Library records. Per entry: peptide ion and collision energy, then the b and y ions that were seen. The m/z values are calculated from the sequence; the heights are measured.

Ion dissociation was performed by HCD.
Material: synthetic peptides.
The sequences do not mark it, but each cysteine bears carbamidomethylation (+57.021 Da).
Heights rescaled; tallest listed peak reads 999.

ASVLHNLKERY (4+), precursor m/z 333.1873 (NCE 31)
159.0764(30) (b2);
182.0812(50) (y1);
320.5068(40) (y7+++);
338.1823(110) (y2);
354.7056(10) (y5++);
358.2014(30) (y8+++);
411.7271(80) (y6++);
432.2585(30) (b8++);
467.2249(200) (y3);
480.2565(999) (y7++);
508.2878(20) (b5);
536.7985(440) (y8++);
586.3328(30) (y9++);
595.3198(220) (y4);
708.4039(280) (y5);
822.4468(779) (y6);
959.5057(40) (y7)

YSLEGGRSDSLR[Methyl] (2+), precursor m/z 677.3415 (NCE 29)
189.1346(569) (y1);
251.1026(140) (b2);
302.2187(30) (y2);
364.1867(20) (b3);
374.2090(20) (y6++);
389.2507(999) (y3);
431.2305(789) (y8++);
493.2293(60) (b4);
495.7518(30) (y9++);
504.2776(20) (y4);
552.2938(90) (y10++);
591.3097(140) (y5);
595.8098(90) (y11++);
763.3734(100) (b7);
861.4537(20) (y8);
965.4323(909) (b9);
1052.4644(120) (b10);
1165.5483(330) (b11)

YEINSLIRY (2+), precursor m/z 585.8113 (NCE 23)
182.0812(30) (y1);
293.1132(929) (b2);
338.1823(190) (y2);
406.1973(160) (b3);
439.7584(130) (y7++);
451.2664(150) (y3);
495.2744(200) (b8++);
504.2797(20) (y8++);
520.2402(70) (b4);
564.3504(120) (y4);
607.2722(40) (b5);
651.3824(230) (y5);
720.3563(50) (b6);
765.4254(629) (y6);
833.4404(30) (b7);
878.5094(999) (y7);
989.5414(50) (b8);
1007.5520(120) (y8)

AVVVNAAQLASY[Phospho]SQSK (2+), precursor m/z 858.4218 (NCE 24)
147.1128(70) (y1);
171.1128(210) (b2);
234.1448(130) (y2);
270.1812(649) (b3);
362.2034(40) (y3);
369.2496(240) (b4);
449.2354(260) (y4);
483.2926(120) (b5);
554.3297(290) (b6);
581.7606(10) (y10++);
625.3668(170) (b7);
674.3007(100) (y12++);
692.2651(210) (y5);
723.8348(310) (y13++);
753.4254(170) (b8);
773.3691(170) (y14++);
779.2971(639) (y6);
850.3342(999) (y7);
866.5094(280) (b9);
937.5466(150) (b10);
963.4183(639) (y8);
1024.5786(40) (b11);
1091.4769(240) (y9);
1162.5140(779) (y10);
1233.5511(390) (y11);
1267.6083(40) (b12);
1347.5940(629) (y12);
1446.6625(200) (y13);
1545.7308(50) (y14)

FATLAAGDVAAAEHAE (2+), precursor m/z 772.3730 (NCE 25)
148.0604(20) (y1);
219.1128(260) (b2);
320.1605(490) (b3);
356.1565(230) (y3);
433.2445(150) (b4);
485.1991(100) (y4);
504.2816(260) (b5);
556.2361(260) (y5);
575.3188(150) (b6);
612.7964(60) (y13++);
627.2733(220) (y6);
632.3402(40) (b7);
663.3203(100) (y14++);
698.3104(390) (y7);
698.8388(30) (y15++);
747.3672(50) (b8);
797.3788(190) (y8);
846.4356(50) (b9);
912.4058(180) (y9);
917.4727(30) (b10);
969.4272(999) (y10);
988.5098(20) (b11);
1040.4644(969) (y11);
1111.5015(749) (y12);
1224.5854(140) (y13);
1325.6484(70) (b14)

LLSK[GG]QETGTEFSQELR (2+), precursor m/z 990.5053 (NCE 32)
175.1190(140) (y1);
227.1754(140) (b2);
288.2030(150) (y2);
417.2456(60) (y3);
545.3042(90) (y4);
556.3453(70) (b4);
632.3362(220) (y5);
779.4046(330) (y6);
833.9052(90) (y13++);
908.4472(190) (y7);
1009.4949(180) (y8);
1066.5164(779) (y9);
1167.5641(999) (y10);
1296.6067(809) (y11);
1424.6652(729) (y12)

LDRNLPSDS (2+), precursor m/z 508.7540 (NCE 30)
106.0499(140) (y1);
221.0768(210) (y2);
229.1183(20) (b2);
306.6768(40) (b5++);
308.1089(40) (y3);
355.2032(150) (b6++);
385.2194(30) (b3);
398.7192(50) (b7++);
405.1616(470) (y4);
456.2327(110) (b8++);
499.2623(160) (b4);
612.3464(999) (b5);
788.3897(30) (y7);
796.4312(280) (b7);
903.4166(70) (y8);
911.4581(210) (b8)

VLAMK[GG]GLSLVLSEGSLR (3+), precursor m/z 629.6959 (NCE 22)
175.1190(40) (y1);
213.1598(300) (b2);
284.1969(90) (b3);
324.6692(30) (y6++);
375.2350(30) (y3);
381.2112(120) (y7++);
432.2565(310) (y4);
514.3021(190) (b9++);
561.2991(390) (y5);
563.8363(320) (b10++);
587.3455(50) (y11++);
615.8563(40) (y12++);
620.3783(280) (b11++);
648.3311(999) (y6);
657.3752(90) (b5);
663.8943(100) (b12++);
728.4156(60) (b13++);
736.9252(190) (y13++);
761.4152(779) (y7);
802.4454(120) (y14++);
827.4808(110) (b7);
837.9640(609) (y15++);
860.4836(170) (y8);
894.5060(100) (y16++);
914.5128(150) (b8);
1027.5969(270) (b9);
1126.6653(250) (b10);
1239.7494(40) (b11)

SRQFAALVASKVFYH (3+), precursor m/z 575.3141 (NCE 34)
156.0768(709) (y1);
244.1404(30) (b2);
283.1421(20) (y4++);
295.6559(50) (b5++);
319.1401(280) (y2);
331.1745(100) (b6++);
347.1896(40) (y5++);
372.1990(30) (b3);
387.7165(90) (b7++);
390.7056(90) (y6++);
426.2242(120) (y7++);
437.2507(30) (b8++);
466.2085(250) (y3);
472.7693(10) (b9++);
475.7584(80) (y8++);
519.2674(80) (b4);
532.3004(20) (y9++);
565.2769(210) (y4);
590.3045(190) (b5);
629.8669(80) (b12++);
661.3416(999) (b6);
693.3719(90) (y5);
703.4012(50) (b13++);
774.4257(899) (b7);
780.4039(200) (y6);
784.9328(10) (b14++);
851.4410(300) (y7);
873.4941(200) (b8);
944.5312(120) (b9);
950.5094(100) (y8);
1031.5632(70) (b10);
1063.5935(10) (y9)

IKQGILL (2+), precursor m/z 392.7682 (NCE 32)
132.1019(999) (y1);
242.1863(235) (b2);
245.1860(78) (y2);
370.2449(372) (b3);
427.2664(764) (b4);
540.3504(607) (b5);
653.4344(98) (b6);
671.4450(646) (y6)

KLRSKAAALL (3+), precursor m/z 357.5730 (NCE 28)
132.1019(829) (y1);
245.1860(70) (y2);
307.2108(20) (b5++);
342.7294(90) (b6++);
378.2480(240) (b7++);
398.2874(60) (b3);
413.7665(999) (b8++);
470.3085(579) (b9++);
485.3195(30) (b4);
613.4144(50) (b5);
684.4515(90) (b6);
755.4886(110) (b7);
826.5258(130) (b8)